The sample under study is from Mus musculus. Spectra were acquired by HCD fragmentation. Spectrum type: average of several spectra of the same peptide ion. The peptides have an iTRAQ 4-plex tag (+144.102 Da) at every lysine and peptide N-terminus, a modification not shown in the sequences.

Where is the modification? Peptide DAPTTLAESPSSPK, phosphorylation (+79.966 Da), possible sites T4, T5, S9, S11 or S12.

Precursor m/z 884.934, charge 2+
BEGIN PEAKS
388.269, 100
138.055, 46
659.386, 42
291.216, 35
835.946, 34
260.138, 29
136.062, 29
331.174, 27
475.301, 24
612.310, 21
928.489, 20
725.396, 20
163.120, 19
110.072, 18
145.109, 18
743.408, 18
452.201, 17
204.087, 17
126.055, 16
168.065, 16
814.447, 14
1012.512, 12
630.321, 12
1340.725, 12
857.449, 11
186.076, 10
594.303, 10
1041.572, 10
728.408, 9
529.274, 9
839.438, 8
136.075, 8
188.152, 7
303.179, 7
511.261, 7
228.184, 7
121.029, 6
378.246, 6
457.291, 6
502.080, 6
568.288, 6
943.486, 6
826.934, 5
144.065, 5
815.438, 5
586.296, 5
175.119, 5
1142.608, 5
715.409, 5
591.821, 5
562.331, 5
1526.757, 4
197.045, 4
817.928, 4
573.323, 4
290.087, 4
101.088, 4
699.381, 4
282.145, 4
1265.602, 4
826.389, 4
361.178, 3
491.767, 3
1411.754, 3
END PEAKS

Evidence: y4+ at 562.331 and y5+ at 659.386. Fits S9. Does not fit S11. On the basis of y3+ at 475.301, y4+ at 562.331 and y5+ at 659.386, the site that fits is S9, not S12. Agreement with b5+ at 630.321, b6+ at 743.408 and b7+ at 814.447 is found for S9 but not for T5. The modification is on S9: DAPTTLAES[+79.9663]PSSPK.

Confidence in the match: 99%
Ions assigned: 291.22 y1+ | 388.27 y2+ | 475.30 y3+ | 562.33 y4+ | 659.39 y5+ | 826.39 y6+ | 260.14 b1+ | 331.17 b2+ | 529.27 b4+ | 630.32 b5+ | 743.41 b6+ | 814.45 b7+ | 943.49 b8+ | 457.29 y3-H2O+ | 728.41 y6-H3PO4+ | 857.45 y7-H3PO4+ | 928.49 y8-H3PO4+ | 1041.57 y9-H3PO4+ | 1340.73 y12-H3PO4+ | 1411.75 y13-H3PO4+ | 511.26 b4-H2O+ | 612.31 b5-H2O+ | 725.40 b6-H2O+ | 1012.51 b9-H3PO4+ | 303.18 a2+ | 715.41 a6+ | 835.95 p-H3PO4++ | 145.11 whole tag | 815.44 b7+ isotope